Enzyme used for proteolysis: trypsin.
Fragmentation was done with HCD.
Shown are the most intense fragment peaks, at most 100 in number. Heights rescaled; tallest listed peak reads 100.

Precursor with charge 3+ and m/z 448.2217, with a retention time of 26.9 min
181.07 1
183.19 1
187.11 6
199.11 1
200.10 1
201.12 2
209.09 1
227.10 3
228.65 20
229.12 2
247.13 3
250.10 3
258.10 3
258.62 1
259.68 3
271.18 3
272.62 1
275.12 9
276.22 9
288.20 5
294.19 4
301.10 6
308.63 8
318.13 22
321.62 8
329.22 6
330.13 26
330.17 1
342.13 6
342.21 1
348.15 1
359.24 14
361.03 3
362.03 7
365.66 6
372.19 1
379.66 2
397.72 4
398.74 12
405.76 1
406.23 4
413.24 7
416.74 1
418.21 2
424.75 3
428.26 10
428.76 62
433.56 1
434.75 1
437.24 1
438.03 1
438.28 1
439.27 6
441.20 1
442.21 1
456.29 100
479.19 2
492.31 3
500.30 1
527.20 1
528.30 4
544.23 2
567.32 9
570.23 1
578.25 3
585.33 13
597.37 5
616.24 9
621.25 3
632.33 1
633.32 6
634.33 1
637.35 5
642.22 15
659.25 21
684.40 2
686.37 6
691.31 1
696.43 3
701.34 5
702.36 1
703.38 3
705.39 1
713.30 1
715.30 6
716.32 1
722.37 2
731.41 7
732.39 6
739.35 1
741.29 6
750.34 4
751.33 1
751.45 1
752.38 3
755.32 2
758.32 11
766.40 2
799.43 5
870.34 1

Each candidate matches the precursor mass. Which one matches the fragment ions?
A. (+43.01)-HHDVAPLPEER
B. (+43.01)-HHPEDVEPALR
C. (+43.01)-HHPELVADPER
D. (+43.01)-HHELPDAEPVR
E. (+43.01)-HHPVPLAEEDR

B
b and y ions that find a matching peak: 2 for A, 15 for B, 5 for C, 2 for D and 2 for E.

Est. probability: 99%
Annotation:
ion	m/z
b1	181.07
internal PE-CO	199.11
internal VE-CO	201.12
internal PE-H2O	209.09
internal PE	227.10
y4^2	228.65
internal VE	229.12
y2-NH3	271.18
b4^2	272.62
y2	288.20
b2	318.13
b5^2	330.13
internal PED	342.13
y3-NH3	342.21
y3	359.24
b6^2	379.66
y4-H2O	438.28
y4-NH3	439.27
internal PEDV	441.20
parent-H2O^3	442.21
y4	456.29
internal HPED	479.19
b4	544.23
y5-H2O	567.32
y5	585.33
b5	659.25
y6	684.40
b6	758.32
y7	799.43